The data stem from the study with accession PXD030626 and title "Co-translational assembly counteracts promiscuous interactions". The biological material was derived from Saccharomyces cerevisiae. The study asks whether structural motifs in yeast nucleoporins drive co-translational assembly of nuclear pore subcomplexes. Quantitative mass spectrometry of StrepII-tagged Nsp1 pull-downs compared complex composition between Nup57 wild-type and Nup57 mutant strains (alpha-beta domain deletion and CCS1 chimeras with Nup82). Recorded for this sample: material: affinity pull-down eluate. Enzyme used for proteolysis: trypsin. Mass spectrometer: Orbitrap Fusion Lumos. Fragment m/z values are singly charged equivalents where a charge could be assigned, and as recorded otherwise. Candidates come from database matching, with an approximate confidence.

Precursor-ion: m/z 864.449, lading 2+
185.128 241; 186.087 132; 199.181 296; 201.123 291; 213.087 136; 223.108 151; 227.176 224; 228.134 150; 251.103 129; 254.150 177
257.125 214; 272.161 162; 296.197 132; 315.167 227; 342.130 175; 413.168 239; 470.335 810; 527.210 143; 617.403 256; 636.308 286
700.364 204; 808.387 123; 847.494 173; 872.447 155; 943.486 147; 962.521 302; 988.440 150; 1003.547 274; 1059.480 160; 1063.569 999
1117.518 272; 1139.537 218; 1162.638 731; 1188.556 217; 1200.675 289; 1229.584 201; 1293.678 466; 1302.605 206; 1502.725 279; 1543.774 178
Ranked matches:
1. IASYMVTDTEFPIIK (high)
Elemental formula: C80H126N16O24S
Theoretical neutral mass: 1726.8852 Da
Matched intensity: 54%
Cleavages seen: 9 of 14
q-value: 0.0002
Protein's organism: Saccharomyces cerevisiae
Observed mass: 1726.883 Da
Residues whose order the peaks leave open: I1-A2, T9-E10, P12-K15
Fragment annotation: [(185.128, "b2"), (199.181, "internal II-CO"), (201.123, "internal VT"), (223.108, "internal SY-CO"), (227.176, "internal II"), (251.103, "internal SY"), (254.150, "b3-H2O"), (272.161, "b3"), (470.335, "y4"), (617.403, "y5"), (847.494, "y7"), (962.521, "y8"), (1063.569, "y9"), (1162.638, "y10"), (1293.678, "y11"), (1543.774, "y13")]